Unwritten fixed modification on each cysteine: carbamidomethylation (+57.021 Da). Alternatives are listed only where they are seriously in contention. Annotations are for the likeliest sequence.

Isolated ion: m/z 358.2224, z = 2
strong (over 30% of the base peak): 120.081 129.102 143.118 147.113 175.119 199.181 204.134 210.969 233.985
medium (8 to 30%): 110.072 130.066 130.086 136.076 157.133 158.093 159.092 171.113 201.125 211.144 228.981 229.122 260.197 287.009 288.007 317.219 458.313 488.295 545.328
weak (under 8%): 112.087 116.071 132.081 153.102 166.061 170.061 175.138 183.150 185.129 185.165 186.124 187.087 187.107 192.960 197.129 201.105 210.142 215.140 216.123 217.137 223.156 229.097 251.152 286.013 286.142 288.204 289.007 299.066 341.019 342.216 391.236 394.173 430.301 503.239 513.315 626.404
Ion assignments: [(147.113, "y1"), (204.134, "y2"), (317.219, "y3"), (430.301, "y4"), (545.328, "y5"), (171.113, "b2"), (286.142, "b3"), (129.102, "y1-18"), (130.086, "y1-17"), (186.124, "y2-18"), (187.107, "y2-17"), (153.102, "b2-18"), (143.118, "a2")]
Hits:
1. GLDLLGK: 0.99
Modified residues: none | Elemental formula: C32H58N8O10 | Theoretical neutral mass: 714.4276 Da | Intensity explained: 35% | Bond coverage: 5 of 6 | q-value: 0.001 | Species: Oryctolagus cuniculus | Measured neutral mass: 714.430 Da | Residues the ladder does not order: G1-L2

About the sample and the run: The sample material stems from Oryctolagus cuniculus. The sample: material: brain-derived extracellular vesicles. Digestion of the proteins employed trypsin. The measurements were made on Orbitrap Exploris 240.